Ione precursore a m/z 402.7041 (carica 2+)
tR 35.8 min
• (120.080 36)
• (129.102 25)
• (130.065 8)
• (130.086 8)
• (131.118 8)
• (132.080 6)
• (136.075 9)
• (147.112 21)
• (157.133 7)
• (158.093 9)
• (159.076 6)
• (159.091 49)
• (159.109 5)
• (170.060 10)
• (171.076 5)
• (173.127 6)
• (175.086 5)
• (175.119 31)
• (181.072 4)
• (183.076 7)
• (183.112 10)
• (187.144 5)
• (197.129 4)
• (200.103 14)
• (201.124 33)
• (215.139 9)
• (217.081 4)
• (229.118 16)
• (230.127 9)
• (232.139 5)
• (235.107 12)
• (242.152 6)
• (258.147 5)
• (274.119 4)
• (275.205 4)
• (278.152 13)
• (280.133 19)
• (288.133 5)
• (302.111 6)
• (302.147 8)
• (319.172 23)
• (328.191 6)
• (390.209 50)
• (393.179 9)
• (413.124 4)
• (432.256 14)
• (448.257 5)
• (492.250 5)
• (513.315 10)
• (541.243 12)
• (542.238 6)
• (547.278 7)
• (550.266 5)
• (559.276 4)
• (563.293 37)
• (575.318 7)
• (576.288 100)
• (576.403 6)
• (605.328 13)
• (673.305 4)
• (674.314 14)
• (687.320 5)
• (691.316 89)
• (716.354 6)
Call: IDWASGR
Estimated probability: 0.99
Theoretical neutral mass: 803.3926 Da
Intensity explained: 50%
Cleavages seen: 6 of 6
Protein: Ficolin-3 (FCN3, O75636)
Position in protein: 279-285
Taxon: Homo sapiens
Observed mass: 803.394 Da
Peptide ends: one end was not made by the enzyme
Peaks accounted for:
- y1, 175.119
- y2, 232.139
- y3, 319.172
- y4, 390.209
- y5, 576.288
- y6, 691.316
- b2, 229.118
- y1-NH3, 158.093
- y3-NH3, 302.147
- y5-NH3 2+, 280.133
- y6-H2O, 673.305
- a2, 201.124
- internal-AS, 159.076
- internal-DW-CO, 274.119
- internal-DW, 302.111
- immonium W, 159.091

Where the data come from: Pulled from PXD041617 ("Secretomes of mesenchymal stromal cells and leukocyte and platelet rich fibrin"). Organism(s): Homo sapiens. Sample conditions: material: L-PRF conditioned medium; extract: conditioned medium, 3 kDa ultrafiltration. Digestion enzyme: trypsin. Instrument used: LTQ Orbitrap Elite. Fragmentation used: HCD.